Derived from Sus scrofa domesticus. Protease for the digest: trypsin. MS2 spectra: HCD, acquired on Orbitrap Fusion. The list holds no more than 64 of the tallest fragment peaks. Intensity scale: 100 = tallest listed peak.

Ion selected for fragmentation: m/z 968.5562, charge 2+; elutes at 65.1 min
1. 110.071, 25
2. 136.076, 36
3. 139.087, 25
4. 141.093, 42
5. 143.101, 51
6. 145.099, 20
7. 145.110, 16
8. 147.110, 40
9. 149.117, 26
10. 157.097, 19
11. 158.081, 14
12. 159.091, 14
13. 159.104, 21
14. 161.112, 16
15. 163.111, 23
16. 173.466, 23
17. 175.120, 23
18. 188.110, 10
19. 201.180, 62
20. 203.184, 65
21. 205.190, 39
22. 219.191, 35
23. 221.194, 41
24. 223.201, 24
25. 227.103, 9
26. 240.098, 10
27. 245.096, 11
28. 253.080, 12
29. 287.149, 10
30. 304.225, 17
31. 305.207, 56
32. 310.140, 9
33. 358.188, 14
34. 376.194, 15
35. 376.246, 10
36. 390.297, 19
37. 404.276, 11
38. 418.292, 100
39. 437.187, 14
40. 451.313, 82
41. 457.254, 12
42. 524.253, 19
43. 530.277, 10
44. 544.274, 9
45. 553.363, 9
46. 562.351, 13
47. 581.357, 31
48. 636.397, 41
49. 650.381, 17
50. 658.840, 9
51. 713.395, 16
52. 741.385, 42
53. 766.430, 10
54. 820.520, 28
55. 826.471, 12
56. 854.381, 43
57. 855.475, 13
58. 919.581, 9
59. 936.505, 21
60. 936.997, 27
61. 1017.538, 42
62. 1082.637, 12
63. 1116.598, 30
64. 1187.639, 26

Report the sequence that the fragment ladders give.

The precursor at m/z 968.5562, charge 2+, has a neutral mass of 1935.098 Da.

y ladder (C-terminus first), start = water + proton (19.018):
y1 451.313: +432.295 = K(+304.21)
y3 636.397: +185.084 = a gap that may be A + N, or G + Q (this step gives no order)
y5 820.520: +184.123 = a gap that may be A + L/I (this step gives no order)
y6 919.581: +99.061 = V
y7 1082.637: +163.056 = Y
End of the y ladder to MH+: 853.47 = an open gap

b ions read from the N-terminal end; the starting point is a proton (1.007):
b1 418.292: +417.285 = L/I with the terminal +304.21
b2 581.357: +163.065 = Y
b3 741.385: +160.028 = C(+57.02)
b5 1017.538: +276.153 = a gap that may be L/I + Y (this step gives no order)
b6 1116.598: +99.060 = V
b7 1187.639: +71.041 = A

b 741.385 plus y 1082.637 differs from the neutral mass plus two protons by 113.09 = L/I
b 1187.639 plus y 636.397 differs from the neutral mass plus two protons by 113.08 = L/I

Reading, N- to C-terminus: (+304.21)-LYC(+57.02)LYVAL<gap 185.084>K(+304.21) (unresolved stretches are given as masses). Read L as L or I.

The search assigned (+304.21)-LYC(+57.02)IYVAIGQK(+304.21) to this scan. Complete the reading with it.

Gap 185.084 -> GQ (185.080)
The whole peptide comes to 1935.111 Da, against 1935.098 measured.

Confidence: almost certain, 99%
Ion assignments: 136.076 is Imm-Y | 390.297 is a1 | 418.292 is b1 | 451.313 is y1 | 553.363 is a2 | 562.351 is y2-NH3 | 581.357 is b2 | 636.397 is y3 | 713.395 is a3 | 741.385 is b3 | 820.520 is y5 | 919.581 is y6 | 1017.538 is b5 | 1082.637 is y7 | 1116.598 is b6 | 1187.639 is b7